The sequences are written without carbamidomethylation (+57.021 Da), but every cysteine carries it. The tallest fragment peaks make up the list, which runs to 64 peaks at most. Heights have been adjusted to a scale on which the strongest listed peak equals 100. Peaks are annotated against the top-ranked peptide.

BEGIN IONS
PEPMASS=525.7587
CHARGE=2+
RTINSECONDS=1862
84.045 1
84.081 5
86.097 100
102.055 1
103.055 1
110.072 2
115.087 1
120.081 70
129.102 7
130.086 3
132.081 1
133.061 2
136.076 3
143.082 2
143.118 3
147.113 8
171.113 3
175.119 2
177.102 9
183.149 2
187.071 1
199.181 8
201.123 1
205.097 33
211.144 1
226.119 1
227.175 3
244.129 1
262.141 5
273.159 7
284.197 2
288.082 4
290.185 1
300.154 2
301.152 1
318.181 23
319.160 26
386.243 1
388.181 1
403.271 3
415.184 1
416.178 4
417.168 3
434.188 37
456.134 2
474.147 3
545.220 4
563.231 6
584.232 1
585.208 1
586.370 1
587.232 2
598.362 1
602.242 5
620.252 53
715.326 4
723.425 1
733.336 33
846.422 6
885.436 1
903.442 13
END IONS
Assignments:
| m/z | ion |
|---|---|
| 147.113 | y1 +K |
| 262.141 | y2 +D |
| 319.160 | y3 +G |
| 434.188 | y4 +N[Deamidated] |
| 563.231 | y5 +E |
| 620.252 | y6 +G |
| 733.336 | y7 +L |
| 846.422 | y8 +L |
| 903.442 | y9 +G |
| 205.097 | b2 +FG |
| 318.181 | b3 +L |
| 129.102 | y1-H2O |
| 130.086 | y1-NH3 |
| 244.129 | y2-H2O |
| 301.152 | y3-H2O |
| 416.178 | y4-H2O |
| 545.220 | y5-H2O |
| 602.242 | y6-H2O |
| 885.436 | y9-H2O |
| 715.326 | b7-NH3 |
| 177.102 | a2 |
| 290.185 | a3 |
| 143.118 | internal GL-CO |
| 171.113 | internal GL |
| 187.071 | internal GE |
| 199.181 | internal LL-CO |
| 227.175 | internal LL |
| 284.197 | internal GLL |
| 288.082 | internal N[Deamidated]GD |
| 300.154 | internal LGE |
| 415.184 | internal LGEN[Deamidated] |
| 84.045 | imm. E-H2O |
| 84.081 | imm. K-NH3 |
| 86.097 | imm. L/I |
| 102.055 | imm. E |
| 120.081 | imm. F |
Rank 1: FGLLGEN[Deamidated]GDK (near certain, 99%)
Mods: deamidation on N7
Theoretical neutral mass: 1049.5029 Da
Intensity explained: 91%
Bond coverage: 9 of 9
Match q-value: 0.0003
Observed mass: 1049.503 Da
Residues whose order the peaks leave open: none

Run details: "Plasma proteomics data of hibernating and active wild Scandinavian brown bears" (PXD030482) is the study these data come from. Sample origin: Ursus arctos arctos. Conditions of this sample: material: blood plasma (EDTA); extract: 50K MWCO filter permeate. The peptides result from digestion with trypsin. Setup: Q Exactive HF, HCD.